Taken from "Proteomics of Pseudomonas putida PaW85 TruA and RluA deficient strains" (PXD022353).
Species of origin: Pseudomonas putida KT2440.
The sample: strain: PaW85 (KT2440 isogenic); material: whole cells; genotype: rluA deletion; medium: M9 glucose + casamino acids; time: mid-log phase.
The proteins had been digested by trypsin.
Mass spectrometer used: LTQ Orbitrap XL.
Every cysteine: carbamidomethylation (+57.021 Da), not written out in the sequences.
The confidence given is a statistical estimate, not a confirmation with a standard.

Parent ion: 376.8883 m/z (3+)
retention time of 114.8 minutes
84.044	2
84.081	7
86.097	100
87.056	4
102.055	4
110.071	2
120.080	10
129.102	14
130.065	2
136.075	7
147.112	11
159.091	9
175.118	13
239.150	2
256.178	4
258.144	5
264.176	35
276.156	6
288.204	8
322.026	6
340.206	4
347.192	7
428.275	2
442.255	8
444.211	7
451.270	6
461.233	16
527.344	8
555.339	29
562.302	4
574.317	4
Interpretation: VRWLLNAEK, 0.99
Modified residues: none
Elemental formula: C52H85N15O13
Intensity explained: 74%
Bonds covered: 7 of 8
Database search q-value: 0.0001
Organism: Pseudomonas putida
Measured neutral mass: 1127.643 Da
Assignments:
147.112: y1
276.156: y2
347.192: y3
461.233: y4
574.317: y5
256.178: b2
442.255: b3
555.339: b4
129.102: y1-18
258.144: y2-18
444.211: y4-17
239.150: b2-17
120.080: b2-17(2+)
527.344: a4
84.044: immonium E-18
84.081: immonium K-17
86.097: immonium L/I
87.056: immonium N
102.055: immonium E
159.091: immonium W